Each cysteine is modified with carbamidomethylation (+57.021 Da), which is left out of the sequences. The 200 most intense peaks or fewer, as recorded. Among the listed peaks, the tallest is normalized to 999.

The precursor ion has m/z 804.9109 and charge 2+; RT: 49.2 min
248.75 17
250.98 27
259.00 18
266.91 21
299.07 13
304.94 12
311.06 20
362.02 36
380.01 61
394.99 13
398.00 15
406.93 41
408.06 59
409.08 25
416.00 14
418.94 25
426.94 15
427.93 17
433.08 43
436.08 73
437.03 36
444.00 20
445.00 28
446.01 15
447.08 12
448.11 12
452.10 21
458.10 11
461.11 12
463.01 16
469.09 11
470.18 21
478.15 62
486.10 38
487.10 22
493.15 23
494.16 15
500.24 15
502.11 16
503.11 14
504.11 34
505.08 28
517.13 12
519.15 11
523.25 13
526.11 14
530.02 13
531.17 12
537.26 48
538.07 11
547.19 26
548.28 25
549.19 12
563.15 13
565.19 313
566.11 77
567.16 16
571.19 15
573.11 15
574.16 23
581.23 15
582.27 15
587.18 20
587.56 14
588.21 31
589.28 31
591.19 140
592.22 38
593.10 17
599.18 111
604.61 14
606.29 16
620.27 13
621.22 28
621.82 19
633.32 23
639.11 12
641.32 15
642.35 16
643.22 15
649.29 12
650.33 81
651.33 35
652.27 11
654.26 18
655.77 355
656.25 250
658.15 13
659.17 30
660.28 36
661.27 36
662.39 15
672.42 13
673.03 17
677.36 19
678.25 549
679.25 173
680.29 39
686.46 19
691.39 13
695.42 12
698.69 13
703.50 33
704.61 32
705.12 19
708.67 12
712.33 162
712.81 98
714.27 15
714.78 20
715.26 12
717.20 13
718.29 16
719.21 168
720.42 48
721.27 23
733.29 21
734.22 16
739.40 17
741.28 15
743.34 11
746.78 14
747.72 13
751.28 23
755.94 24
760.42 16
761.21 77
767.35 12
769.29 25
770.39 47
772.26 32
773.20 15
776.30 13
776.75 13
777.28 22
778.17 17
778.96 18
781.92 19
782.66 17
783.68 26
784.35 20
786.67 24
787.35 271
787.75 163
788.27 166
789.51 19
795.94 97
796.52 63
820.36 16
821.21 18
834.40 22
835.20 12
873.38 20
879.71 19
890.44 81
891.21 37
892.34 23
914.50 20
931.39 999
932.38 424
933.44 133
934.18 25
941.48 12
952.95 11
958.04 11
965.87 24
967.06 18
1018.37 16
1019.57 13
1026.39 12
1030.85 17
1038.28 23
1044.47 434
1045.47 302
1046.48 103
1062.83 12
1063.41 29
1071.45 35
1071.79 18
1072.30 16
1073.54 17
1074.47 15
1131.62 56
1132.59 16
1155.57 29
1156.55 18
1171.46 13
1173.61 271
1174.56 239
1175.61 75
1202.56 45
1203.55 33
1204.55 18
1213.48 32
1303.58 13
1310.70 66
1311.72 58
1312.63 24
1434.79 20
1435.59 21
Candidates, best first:
1. GQLHELPDQLATMR | 99%
Precursor mass error: -1.1 ppm
Annotation:
- 478.15: y4
- 591.19: y5
- 719.21: y6
- 834.40: y7
- 931.39: y8
- 1044.47: y9
- 1173.61: y10
- 587.18: y10 2+
- 655.77: y11 2+
- 712.33: y12 2+
- 436.08: b4
- 565.19: b5
- 678.25: b6
- 890.44: b8
- 1131.62: b10
- 1202.56: b11
- 1155.57: y10-H2O
- 547.19: b5-H2O
- 660.28: b6-H2O
- 661.27: b6-NH3
- 408.06: a4
- 537.26: a5
- 650.33: a6
- 795.94: precursor-H2O 2+
- 566.11: b5 M+1
- 592.22: y5 M+1
- 662.39: b6-NH3 M+1
- 679.25: b6 M+1
- 932.38: y8 M+1
- 1045.47: y9 M+1
- 1132.59: b10 M+1
- 1156.55: y10-H2O M+1
- 1174.56: y10 M+1
- 1203.55: b11 M+1

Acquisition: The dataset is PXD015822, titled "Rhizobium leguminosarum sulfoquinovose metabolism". Organism(s): Rhizobium cf. leguminosarum. The sample: material: whole cell lysate; treatment: sulfoquinovose. The digest was prepared with trypsin. Acquisition details: instrument LTQ Orbitrap Elite, fragmentation CID. Fragment masses are of low resolution, good to about 0.5 m/z.